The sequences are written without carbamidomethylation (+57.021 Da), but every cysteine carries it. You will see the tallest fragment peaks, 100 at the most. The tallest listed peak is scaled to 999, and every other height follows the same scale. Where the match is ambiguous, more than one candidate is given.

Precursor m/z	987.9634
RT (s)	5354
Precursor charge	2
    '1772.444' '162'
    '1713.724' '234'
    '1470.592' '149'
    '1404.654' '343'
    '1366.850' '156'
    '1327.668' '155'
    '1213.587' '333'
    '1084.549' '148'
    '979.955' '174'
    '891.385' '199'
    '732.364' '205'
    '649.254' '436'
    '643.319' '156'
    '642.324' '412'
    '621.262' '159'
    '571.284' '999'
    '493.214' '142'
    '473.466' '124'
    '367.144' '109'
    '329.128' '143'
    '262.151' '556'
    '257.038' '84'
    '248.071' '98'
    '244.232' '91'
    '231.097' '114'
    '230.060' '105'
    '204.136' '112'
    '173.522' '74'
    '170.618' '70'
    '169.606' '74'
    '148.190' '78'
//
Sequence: [-17.0265]-QGADFFIETQNVAPPDSR, probability 0.90
Modified residues: cyclisation to pyroglutamate on the N-terminus | Molecular formula: C87H127N23O30 | Theoretical neutral mass: 1973.9119 Da | Measured neutral mass: 1973.912 Da | Order not fixed by the main ion series: Q1-F6, T9-V12, P14-D16, S17-R18
Annotated peaks: 231.10 (internal ET), 262.15 (y2+), 571.28 (y5+), 642.32 (y6+), 649.25 (b6+), 891.39 (b8+), 1084.55 (y10+), 1213.59 (y11+), 1404.65 (b13+)

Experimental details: Proteins were proteolysed with trypsin. Instrument: Q Exactive (fragmentation by HCD).